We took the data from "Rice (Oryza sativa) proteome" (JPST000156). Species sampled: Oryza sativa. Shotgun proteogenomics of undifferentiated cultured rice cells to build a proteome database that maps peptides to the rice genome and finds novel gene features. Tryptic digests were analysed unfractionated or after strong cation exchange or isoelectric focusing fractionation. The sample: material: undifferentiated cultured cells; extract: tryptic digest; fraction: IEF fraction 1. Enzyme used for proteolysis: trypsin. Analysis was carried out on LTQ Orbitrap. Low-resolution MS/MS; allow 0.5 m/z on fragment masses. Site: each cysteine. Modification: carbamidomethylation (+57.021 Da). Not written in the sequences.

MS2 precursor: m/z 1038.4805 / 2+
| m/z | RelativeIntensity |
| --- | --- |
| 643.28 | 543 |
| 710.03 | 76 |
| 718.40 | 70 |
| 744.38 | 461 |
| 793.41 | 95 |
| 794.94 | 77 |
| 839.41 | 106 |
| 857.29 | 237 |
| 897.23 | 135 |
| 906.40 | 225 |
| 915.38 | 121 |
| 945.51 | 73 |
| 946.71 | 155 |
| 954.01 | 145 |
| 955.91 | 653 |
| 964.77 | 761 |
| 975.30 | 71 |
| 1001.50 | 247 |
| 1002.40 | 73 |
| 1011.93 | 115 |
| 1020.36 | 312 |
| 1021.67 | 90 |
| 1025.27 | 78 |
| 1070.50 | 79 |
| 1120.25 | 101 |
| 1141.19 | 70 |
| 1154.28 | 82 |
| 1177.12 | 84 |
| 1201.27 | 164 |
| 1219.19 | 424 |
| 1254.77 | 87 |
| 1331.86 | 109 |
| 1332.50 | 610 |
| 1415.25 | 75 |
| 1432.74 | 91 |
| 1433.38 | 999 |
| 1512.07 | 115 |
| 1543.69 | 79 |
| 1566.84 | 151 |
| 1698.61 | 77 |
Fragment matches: y5 at 643.28 | y6 at 744.38 | y7-H2O at 839.41 | y7 at 857.29 | y9-H2O at 1025.27 | b9 at 1120.25 | b10-H2O at 1201.27 | b10 at 1219.19 | b11 at 1332.50 | b12-H2O at 1415.25 | b12 at 1433.38 | b14-H2O at 1698.61
Call: EGELCEWESVLTPWLVE
Assignment confidence: probable
Mods: only the fixed ones
Formula: C94H138N20O31S
Monoisotopic mass: 2074.9558 Da
Precursor mass error: -4.5 ppm
Measured neutral mass: 2074.946 Da
Stretches of unproven order: E1-S9, P13-E17